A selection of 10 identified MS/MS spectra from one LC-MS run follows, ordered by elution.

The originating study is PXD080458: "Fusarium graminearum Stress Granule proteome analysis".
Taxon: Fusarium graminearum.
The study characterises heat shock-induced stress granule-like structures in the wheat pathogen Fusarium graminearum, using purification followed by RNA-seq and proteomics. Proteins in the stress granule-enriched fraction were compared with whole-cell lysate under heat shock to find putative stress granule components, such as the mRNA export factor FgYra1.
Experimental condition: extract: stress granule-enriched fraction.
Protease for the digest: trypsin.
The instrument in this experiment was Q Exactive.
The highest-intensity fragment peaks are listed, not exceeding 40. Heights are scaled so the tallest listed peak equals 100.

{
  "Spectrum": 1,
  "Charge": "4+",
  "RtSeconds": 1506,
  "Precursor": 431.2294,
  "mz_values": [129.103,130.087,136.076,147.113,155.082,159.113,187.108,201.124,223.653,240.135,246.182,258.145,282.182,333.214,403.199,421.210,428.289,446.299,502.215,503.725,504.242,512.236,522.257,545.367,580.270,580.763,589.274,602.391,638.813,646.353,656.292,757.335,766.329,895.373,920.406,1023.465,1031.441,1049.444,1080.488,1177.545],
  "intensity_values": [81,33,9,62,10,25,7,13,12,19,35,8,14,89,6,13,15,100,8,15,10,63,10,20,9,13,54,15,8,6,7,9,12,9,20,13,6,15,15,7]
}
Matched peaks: 129.103 [y1-18]; 130.087 [y1-17]; 136.076 [Y immonium]; 147.113 [y1]; 155.082 [internal-PG]; 159.113 [internal-SV-28]; 187.108 [internal-SV]; 201.124 [internal-LS]; 223.653 [y4^2]; 240.135 [b2-18]; 246.182 [y2]; 258.145 [b2]; 333.214 [y3]; 403.199 [b3-18]; 421.210 [b3]; 428.289 [y4-18]; 446.299 [y4]; 502.215 [internal-KEED]; 503.725 [b8-17^2]; 504.242 [b4-18]; 512.236 [b8^2]; 522.257 [b4]; 545.367 [y5]; 580.270 [b10-18^2]; 580.763 [b10-17^2]; 589.274 [b10^2]; 602.391 [y6]; 638.813 [b11^2]; 1023.465 [b8]; 1177.545 [b10]
Possible peptides: {"KEYTKEEDPGVLSVK": 0.99}
Molecular formula: C76H124N18O27; Precursor error: +0.1 ppm; From protein: Transaldolase (FUG_LOCUS55326, A0A4E9E673); Position in protein: 284-298; Neutral mass: 1720.888 Da; Stretches of unproven order: K1-E2, K5-D8

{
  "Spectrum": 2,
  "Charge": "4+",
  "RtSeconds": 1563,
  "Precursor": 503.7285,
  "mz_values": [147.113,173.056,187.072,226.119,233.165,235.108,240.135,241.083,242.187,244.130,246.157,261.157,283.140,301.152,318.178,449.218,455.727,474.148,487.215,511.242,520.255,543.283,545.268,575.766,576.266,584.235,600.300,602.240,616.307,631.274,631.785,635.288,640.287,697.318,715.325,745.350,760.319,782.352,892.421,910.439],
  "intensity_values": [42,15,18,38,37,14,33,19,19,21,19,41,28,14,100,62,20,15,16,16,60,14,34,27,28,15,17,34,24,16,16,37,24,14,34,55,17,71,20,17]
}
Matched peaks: 147.113 [y1]; 173.056 [internal-DG]; 187.072 [internal-AD]; 242.187 [b2]; 244.130 [y2-17]; 261.157 [y2]; 301.152 [y3-17]; 318.178 [y3]; 449.218 [y4]; 455.727 [y8^2]; 487.215 [b9^2]; 511.242 [y9-18^2]; 520.255 [y5]; 543.283 [b5]; 575.766 [y10-18^2]; 576.266 [y10-17^2]; 600.300 [b6]; 635.288 [y6]; 640.287 [y11-18^2]; 697.318 [b7-18]; 715.325 [b7]; 782.352 [y7]; 910.439 [y8]
Possible peptides: {"LKADDGDEEEKFDAMGNK": 0.99}
Molecular formula: C83H130N22O34S; Precursor error: +0.4 ppm; From protein: Elongation factor 3 (FUG_LOCUS416569, A0A2H3GMK4); Position in protein: 999-1016; Neutral mass: 2010.885 Da; Stretches of unproven order: L1-K2, A3-D5

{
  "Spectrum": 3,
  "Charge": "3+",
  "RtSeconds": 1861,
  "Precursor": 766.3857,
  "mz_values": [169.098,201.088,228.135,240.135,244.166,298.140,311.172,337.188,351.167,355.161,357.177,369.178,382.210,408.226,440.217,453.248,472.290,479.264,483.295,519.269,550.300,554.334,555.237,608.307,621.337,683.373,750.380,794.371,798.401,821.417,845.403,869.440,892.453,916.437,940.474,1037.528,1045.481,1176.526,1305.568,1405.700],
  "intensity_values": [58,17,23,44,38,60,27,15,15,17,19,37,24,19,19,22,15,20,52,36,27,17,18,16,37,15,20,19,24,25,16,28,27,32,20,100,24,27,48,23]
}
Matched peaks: 169.098 [internal-AP]; 201.088 [b2]; 240.135 [internal-AAP]; 244.166 [y2]; 298.140 [internal-PAE]; 311.172 [internal-AAPA]; 337.188 [internal-APAP]; 351.167 [b4-18]; 355.161 [internal-PAAD]; 369.178 [b4]; 382.210 [internal-PAAAA]; 408.226 [internal-PAPAA]; 440.217 [b5]; 453.248 [internal-PAAAAA]; 479.264 [internal-PAPAAA]; 483.295 [y5]; 519.269 [y11^2]; 554.334 [y6]; 608.307 [b7]; 683.373 [y7]; 750.380 [b9]; 798.401 [y8]; 821.417 [b10]; 869.440 [y9]; 892.453 [b11]; 940.474 [y10]; 1037.528 [y11]; 1405.700 [y15]
Possible peptides: {"EAAPAPAAAAAPAEAPAADEAPAAPK": 0.98}
Molecular formula: C100H157N27O35; Precursor error: +0.8 ppm; From protein: Uncharacterized protein (FUG_LOCUS421355, A0A2H3HCL8); Position in protein: 238-263; Neutral mass: 2296.135 Da; Stretches of unproven order: E1-A2, A3-P4, P6-A7, P12-A15, P22-A24, P25-K26
Looks chimeric with: VQEMEAEEDSLPR/2 at m/z 766.85, with 228.135 [b2]; 357.177 [b3]; 472.290 [y4]; 845.403 [y7]; 916.437 [y8]; 1045.481 [y9]; 1176.526 [y10]; 1305.568 [y11]

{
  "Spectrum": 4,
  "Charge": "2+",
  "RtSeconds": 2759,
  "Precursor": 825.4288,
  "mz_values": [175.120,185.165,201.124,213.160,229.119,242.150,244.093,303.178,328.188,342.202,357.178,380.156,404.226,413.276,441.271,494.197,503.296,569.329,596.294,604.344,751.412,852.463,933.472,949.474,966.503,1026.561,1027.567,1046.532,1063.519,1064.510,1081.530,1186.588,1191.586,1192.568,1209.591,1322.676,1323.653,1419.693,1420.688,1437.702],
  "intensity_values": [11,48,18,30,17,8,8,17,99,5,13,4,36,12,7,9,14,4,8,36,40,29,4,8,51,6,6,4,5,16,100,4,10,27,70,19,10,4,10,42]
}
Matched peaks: 175.120 [y1]; 185.165 [a2]; 201.124 [internal-TV]; 213.160 [b2]; 229.119 [internal-LD]; 242.150 [internal-LQ]; 244.093 [internal-QD]; 303.178 [y3]; 328.188 [b3]; 342.202 [internal-LDL]; 357.178 [internal-DLQ]; 404.226 [y4]; 413.276 [a4]; 441.271 [b4]; 503.296 [y5]; 569.329 [b5]; 596.294 [y11-18^2]; 604.344 [y6]; 751.412 [y7]; 852.463 [y8]; 949.474 [y9-17]; 966.503 [y9]; 1063.519 [y10-18]; 1064.510 [y10-17]; 1081.530 [y10]; 1191.586 [y11-18]; 1192.568 [y11-17]; 1209.591 [y11]; 1322.676 [y12]; 1419.693 [y13-18]; 1437.702 [y13]
Possible peptides: {"VLDLQDNTFTVTGAR": 0.99}
Molecular formula: C71H116N20O25; Precursor error: +0.6 ppm; Neutral mass: 1648.843 Da; Stretches of unproven order: V1-L2, G13-A14

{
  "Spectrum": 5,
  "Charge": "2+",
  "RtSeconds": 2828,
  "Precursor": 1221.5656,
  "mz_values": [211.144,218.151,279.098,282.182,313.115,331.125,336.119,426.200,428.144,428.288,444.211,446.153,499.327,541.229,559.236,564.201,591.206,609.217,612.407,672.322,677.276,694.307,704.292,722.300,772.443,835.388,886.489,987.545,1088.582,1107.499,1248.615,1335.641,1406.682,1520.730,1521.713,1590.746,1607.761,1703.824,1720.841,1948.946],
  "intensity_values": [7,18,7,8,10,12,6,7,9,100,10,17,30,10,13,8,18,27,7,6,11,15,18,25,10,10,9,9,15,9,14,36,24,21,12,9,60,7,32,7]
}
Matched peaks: 211.144 [internal-PL]; 218.151 [y2]; 279.098 [b2]; 282.182 [internal-LAP]; 331.125 [internal-DGSA]; 336.119 [b3]; 428.288 [y4]; 499.327 [y5]; 591.206 [b6-18]; 609.217 [b6]; 612.407 [y6]; 694.307 [a7]; 704.292 [b7-18]; 722.300 [b7]; 772.443 [y7]; 835.388 [b8]; 886.489 [y8]; 987.545 [y9]; 1088.582 [y10]; 1107.499 [b11]; 1248.615 [y11]; 1335.641 [y12]; 1406.682 [y13]; 1520.730 [y14]; 1590.746 [y15-17]; 1607.761 [y15]; 1703.824 [y16-17]; 1720.841 [y16]; 1948.946 [y18]
Possible peptides: {"YDGSADIISNASC[Carbamidomethyl]TTNC[Carbamidomethyl]LAPLAK": 0.99}
Molecular formula: C101H164N28O38S2; Precursor error: -1.5 ppm; From protein: Glyceraldehyde-3-phosphate dehydrogenase (FUG_LOCUS356247, A0A2H3FL45); Position in protein: 140-162; Neutral mass: 2441.117 Da; Stretches of unproven order: Y1-D2, S4-A5, P20-L21, A22-K23

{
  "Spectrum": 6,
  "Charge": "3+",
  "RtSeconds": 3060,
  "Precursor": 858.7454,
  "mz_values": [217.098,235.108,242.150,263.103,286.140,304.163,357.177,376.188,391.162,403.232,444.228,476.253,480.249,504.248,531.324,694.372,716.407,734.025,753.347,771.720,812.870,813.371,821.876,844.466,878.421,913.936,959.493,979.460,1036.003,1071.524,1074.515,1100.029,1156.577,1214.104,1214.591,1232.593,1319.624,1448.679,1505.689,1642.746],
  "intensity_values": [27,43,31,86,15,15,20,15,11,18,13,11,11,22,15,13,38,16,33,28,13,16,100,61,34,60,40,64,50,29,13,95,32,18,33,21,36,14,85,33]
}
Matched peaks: 235.108 [a2]; 242.150 [internal-LGA]; 263.103 [b2]; 286.140 [internal-DLG]; 304.163 [y2]; 357.177 [internal-DLGA]; 376.188 [b3]; 403.232 [y3]; 476.253 [a5]; 480.249 [y8^2]; 504.248 [b5]; 531.324 [y4]; 716.407 [y6]; 753.347 [y14^2]; 812.870 [y15-18^2]; 813.371 [y15-17^2]; 821.876 [y15^2]; 844.466 [y7]; 878.421 [y16^2]; 913.936 [y17^2]; 959.493 [y8]; 979.460 [y18^2]; 1036.003 [y19^2]; 1071.524 [y20^2]; 1074.515 [y9]; 1100.029 [y21^2]; 1156.577 [y22^2]; 1214.591 [y11-18]; 1232.593 [y11]; 1319.624 [y12]; 1448.679 [y13]; 1505.689 [y14]; 1642.746 [y15]
Possible peptides: {"FDLGALMALHGESGTDDQGQKVER": 0.99}
Molecular formula: C108H172N32O39S; Precursor error: -1.4 ppm; From protein: Small ribosomal subunit protein eS1 (RPS1, A0A2H3HJP7); Position in protein: 223-246; Neutral mass: 2573.214 Da; Stretches of unproven order: F1-D2, G14-T15, G19-Q20, E23-R24

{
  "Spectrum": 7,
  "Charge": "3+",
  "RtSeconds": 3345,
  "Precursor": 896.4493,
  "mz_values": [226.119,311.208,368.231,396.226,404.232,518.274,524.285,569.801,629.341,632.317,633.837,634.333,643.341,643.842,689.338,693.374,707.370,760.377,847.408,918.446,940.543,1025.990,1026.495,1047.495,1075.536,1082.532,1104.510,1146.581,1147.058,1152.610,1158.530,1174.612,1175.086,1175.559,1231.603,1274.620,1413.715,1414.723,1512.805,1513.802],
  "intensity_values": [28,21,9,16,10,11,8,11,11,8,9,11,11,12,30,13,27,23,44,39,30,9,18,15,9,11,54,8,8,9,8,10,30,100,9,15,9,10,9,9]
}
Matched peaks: 226.119 [b3]; 368.231 [a5]; 396.226 [b5]; 404.232 [y3]; 518.274 [y4]; 524.285 [b6]; 632.317 [y5]; 633.837 [b12^2]; 634.333 [b12^2+i]; 689.338 [y6]; 707.370 [b13^2]; 760.377 [y7]; 847.408 [y8]; 918.446 [y9]; 940.543 [b9]; 1025.990 [y19^2]; 1026.495 [y19^2+i]; 1047.495 [y10]; 1082.532 [y20^2]; 1104.510 [y11]; 1146.581 [y21^2]; 1152.610 [b11]; 1158.530 [y12-17]; 1175.086 [y22^2]; 1175.559 [y12]; 1231.603 [y23^2]; 1274.620 [y13]; 1413.715 [b13]; 1414.723 [b13+i]; 1512.805 [b14]; 1513.802 [b14+i]
Possible peptides: {"AGPLGQLFRPDNFVAGEASAGNNWAK": 0.99}
Molecular formula: C120H179N35O36; Precursor error: +0.3 ppm; Neutral mass: 2686.326 Da; Stretches of unproven order: A1-P3, F8-R9, P10-D11, W24-K26

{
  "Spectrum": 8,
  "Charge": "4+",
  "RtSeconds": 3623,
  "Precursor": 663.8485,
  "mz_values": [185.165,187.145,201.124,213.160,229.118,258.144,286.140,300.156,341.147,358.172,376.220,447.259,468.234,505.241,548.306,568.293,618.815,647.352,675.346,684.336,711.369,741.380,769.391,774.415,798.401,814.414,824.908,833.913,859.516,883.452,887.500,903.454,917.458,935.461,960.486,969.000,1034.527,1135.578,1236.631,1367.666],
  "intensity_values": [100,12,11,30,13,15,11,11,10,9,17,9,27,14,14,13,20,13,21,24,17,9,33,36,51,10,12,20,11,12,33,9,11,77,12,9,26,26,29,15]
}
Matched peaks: 185.165 [a2]; 201.124 [internal-TV]; 213.160 [b2]; 229.118 [internal-VE]; 258.144 [y2-17]; 286.140 [internal-VEG]; 300.156 [internal-EGL]; 358.172 [internal-NDK]; 376.220 [y3]; 447.259 [y4]; 468.234 [y8^2]; 505.241 [internal-NDKF]; 548.306 [y5]; 568.293 [y10^2]; 618.815 [y11^2]; 684.336 [y12^2]; 711.369 [y6]; 769.391 [y14^2]; 774.415 [b7]; 798.401 [y7]; 824.908 [y15-18^2]; 833.913 [y15^2]; 883.452 [y16^2]; 887.500 [b8]; 917.458 [y8-18]; 935.461 [y8]; 1034.527 [y9]; 1135.578 [y10]; 1236.631 [y11]; 1367.666 [y12]
Possible peptides: {"VINDKFGIVEGLMTTVHSYTATQK": 0.99}
Molecular formula: C118H190N30O37S; Precursor error: +0.8 ppm; From protein: Glyceraldehyde-3-phosphate dehydrogenase (FUG_LOCUS356247, A0A2H3FL45); Position in protein: 163-186; Neutral mass: 2651.365 Da; Stretches of unproven order: V1-I2, N3-G7, G11-L12, T22-K24

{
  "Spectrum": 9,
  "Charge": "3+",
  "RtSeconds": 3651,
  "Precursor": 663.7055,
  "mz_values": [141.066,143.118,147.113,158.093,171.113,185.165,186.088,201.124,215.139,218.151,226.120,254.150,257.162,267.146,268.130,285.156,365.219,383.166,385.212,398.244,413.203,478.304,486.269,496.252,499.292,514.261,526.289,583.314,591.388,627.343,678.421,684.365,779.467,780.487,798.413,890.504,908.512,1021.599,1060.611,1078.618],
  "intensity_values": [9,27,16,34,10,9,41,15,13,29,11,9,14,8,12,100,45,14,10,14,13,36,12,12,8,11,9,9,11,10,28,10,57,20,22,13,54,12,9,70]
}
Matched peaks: 143.118 [internal-AV-28]; 147.113 [y1]; 158.093 [a2]; 171.113 [internal-AV]; 186.088 [b2]; 201.124 [y2-17]; 215.139 [internal-IT]; 218.151 [y2]; 257.162 [a3]; 267.146 [b3-18]; 268.130 [b3-17]; 285.156 [b3]; 365.219 [y3]; 398.244 [b4]; 478.304 [y4]; 499.292 [b5]; 591.388 [y5]; 627.343 [b7]; 678.421 [y6]; 684.365 [b8]; 779.467 [y7]; 798.413 [b10]; 890.504 [y8-18]; 908.512 [y8]; 1021.599 [y9]; 1060.611 [y10-18]; 1078.618 [y10]
Possible peptides: {"NAVITGAGGGIGLETSILFAK": 0.99}
Molecular formula: C89H149N23O28; Precursor error: +0.2 ppm; Neutral mass: 1988.095 Da; Stretches of unproven order: N1-A2, G6-A7

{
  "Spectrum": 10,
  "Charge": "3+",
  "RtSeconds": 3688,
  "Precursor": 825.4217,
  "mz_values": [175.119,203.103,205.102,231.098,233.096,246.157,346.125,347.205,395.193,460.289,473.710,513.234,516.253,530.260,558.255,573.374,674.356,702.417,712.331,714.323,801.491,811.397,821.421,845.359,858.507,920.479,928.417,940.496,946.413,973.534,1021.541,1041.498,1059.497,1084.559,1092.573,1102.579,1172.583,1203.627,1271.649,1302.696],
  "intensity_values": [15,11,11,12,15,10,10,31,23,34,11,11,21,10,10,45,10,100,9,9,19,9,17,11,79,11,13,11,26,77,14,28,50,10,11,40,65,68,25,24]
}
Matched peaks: 175.119 [y1]; 203.103 [internal-TE-28]; 205.102 [a2]; 231.098 [internal-TE]; 233.096 [b2]; 246.157 [y2]; 346.125 [internal-TED]; 347.205 [y3]; 460.289 [y4]; 473.710 [b8^2]; 573.374 [y5]; 702.417 [y6]; 801.491 [y7]; 845.359 [b7]; 858.507 [y8]; 946.413 [b8]; 973.534 [y9]; 1059.497 [b9]; 1084.559 [y10-18]; 1102.579 [y10]; 1172.583 [b10]; 1203.627 [y11]; 1271.649 [b11]; 1302.696 [y12]
Possible peptides: {"MTAQFEHTLLVTEDGVEILTAR": 0.99}
Molecular formula: C108H176N28O36S; Precursor error: -3.6 ppm; From protein: Methionine aminopeptidase (FUG_LOCUS580675, A0A2H3FUC1); Position in protein: 358-379; Neutral mass: 2473.243 Da; Stretches of unproven order: M1-T2, A3-H7